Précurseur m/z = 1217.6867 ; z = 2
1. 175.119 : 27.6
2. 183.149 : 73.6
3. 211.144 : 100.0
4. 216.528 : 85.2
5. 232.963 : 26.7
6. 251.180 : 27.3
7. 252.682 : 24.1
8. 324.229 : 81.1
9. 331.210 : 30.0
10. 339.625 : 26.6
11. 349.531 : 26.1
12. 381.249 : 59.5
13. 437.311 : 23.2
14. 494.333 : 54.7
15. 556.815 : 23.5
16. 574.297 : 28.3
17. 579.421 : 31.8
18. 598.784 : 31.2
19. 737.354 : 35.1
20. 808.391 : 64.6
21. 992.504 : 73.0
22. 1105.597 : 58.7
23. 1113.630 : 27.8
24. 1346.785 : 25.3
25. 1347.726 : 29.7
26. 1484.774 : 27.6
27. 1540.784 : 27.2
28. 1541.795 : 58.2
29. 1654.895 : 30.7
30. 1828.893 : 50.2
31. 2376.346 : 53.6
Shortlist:
1. LPILGICLGHQLIALAYGGEVGRA: 0.90
Modified residues: none | Formula: C111H184N30O29S | Theoretical neutral mass: 2433.3566 Da | Mass error: +0.9 ppm | Share of listed intensity explained: 39% | Backbone bonds with an ion: 6 of 23 | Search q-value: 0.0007 | Precursor neutral mass: 2433.359 Da | Cleavage: one end was not made by the enzyme
Identified fragments: 808.391 y8, 992.504 y10 +LA, 211.144 b2 +LP, 324.229 b3 +I, 437.311 b4 +L, 494.333 b5 +G, 183.149 a2, 381.249 internal PILG

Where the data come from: Sample origin: Methanocaldococcus jannaschii. The sample: material: purified recombinant glutamine amidotransferase, in-gel tryptic peptides; genotype: D110N substitution. Protease used: trypsin. The peptides were measured on Q Exactive HF.